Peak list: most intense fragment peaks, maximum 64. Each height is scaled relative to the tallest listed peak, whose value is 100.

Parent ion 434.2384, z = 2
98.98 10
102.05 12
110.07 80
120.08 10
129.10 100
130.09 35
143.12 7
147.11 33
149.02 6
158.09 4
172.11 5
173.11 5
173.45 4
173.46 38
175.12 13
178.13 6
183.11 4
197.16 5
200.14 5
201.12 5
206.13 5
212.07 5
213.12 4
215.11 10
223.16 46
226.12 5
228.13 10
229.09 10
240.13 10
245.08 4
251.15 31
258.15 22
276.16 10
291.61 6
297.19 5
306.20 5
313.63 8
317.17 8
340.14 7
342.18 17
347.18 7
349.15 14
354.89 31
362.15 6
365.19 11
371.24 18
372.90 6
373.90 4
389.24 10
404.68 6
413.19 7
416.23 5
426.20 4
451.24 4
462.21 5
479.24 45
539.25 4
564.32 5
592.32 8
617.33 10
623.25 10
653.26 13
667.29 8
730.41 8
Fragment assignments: y1 = 147.11; y2 = 276.16; y3 = 389.24; y5 = 617.33; y6 = 730.41; b2 = 251.15; b3 = 365.19; b4 = 479.24; b5 = 592.32; y1-H2O = 129.10; y1-NH3 = 130.09; y2-H2O = 258.15; b3-H2O = 347.18; b4-NH3 = 462.21; a2 = 223.16; a4 = 451.24; a5 = 564.32; IN-CO internal = 200.14; IN internal = 228.13; NN internal = 229.09; INN internal = 342.18; immonium E = 102.05; immonium H = 110.07
Suggested sequence: HINNLEK 0.99
Error: +1.4 ppm
Explained intensity: 61%
Precursor neutral mass: 866.462 Da
Stretches of unproven order: none

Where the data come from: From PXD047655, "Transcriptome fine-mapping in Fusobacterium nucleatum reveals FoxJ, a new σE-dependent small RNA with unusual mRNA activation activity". The biological source of the sample is Fusobacterium nucleatum subsp. nucleatum ATCC 23726. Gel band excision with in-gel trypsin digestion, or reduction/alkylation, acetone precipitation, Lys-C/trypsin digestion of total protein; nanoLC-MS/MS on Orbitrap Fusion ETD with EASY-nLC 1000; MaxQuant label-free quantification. Experimental condition: strain: ATCC 23726; material: cells; genome: NZ_CP028109.1. The peptides result from digestion with trypsin. The instrument was Orbitrap Fusion, and the fragmentation method was HCD.